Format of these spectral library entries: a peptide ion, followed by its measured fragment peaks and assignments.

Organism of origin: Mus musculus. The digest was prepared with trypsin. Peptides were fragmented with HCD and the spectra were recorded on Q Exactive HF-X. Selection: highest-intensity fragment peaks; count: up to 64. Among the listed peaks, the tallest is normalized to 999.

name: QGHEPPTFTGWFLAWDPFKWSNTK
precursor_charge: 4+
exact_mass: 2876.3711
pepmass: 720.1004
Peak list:
[120.081, 881] imm. F|[129.103, 127] y1-H2O|[130.066, 137]|[136.076, 139]|[147.113, 90] y1|[159.092, 966] imm. W|[169.098, 97]|[186.125, 120]
[187.108, 130]|[214.119, 101]|[215.103, 232]|[233.165, 136] int. FL-CO|[244.110, 106] int. GW|[261.161, 96] int. FL|[303.942, 277]|[306.162, 96]
[330.130, 95]|[347.157, 102]|[373.155, 78]|[391.177, 133] int. GWF|[438.707, 97] b8-H2O++|[449.237, 100] y4|[452.191, 87] b4|[458.190, 112]
[489.231, 131] b9-H2O++|[504.270, 279] y8++|[517.739, 113] b10-H2O++|[561.785, 105] y9++|[571.274, 85]|[605.843, 80]|[635.316, 136] y5|[654.823, 240] y10++
[690.340, 450] y11++|[713.866, 249]|[729.339, 127] b7-H2O|[746.883, 513] y12++|[747.383, 592] y12++ isotope|[748.371, 107] b19+++|[763.411, 93] y6|[795.403, 999]
[820.419, 586] y13++|[851.945, 525]|[873.931, 153]|[894.410, 195] b8|[907.465, 85]|[907.959, 117]|[913.456, 161] y14++|[913.971, 151]
[915.974, 191]|[921.473, 102]|[941.973, 197] y15++|[942.467, 254] y15++ isotope|[973.490, 436]|[992.510, 149] y16++|[992.994, 133]|[1007.528, 440] y8
[1030.997, 447]|[1035.464, 88] b10-NH3|[1052.486, 183] b10|[1122.569, 160] y9|[1123.557, 90]|[1238.560, 77] b11|[1308.634, 127] y10|[1379.668, 94] y11
//
ID confidence: very high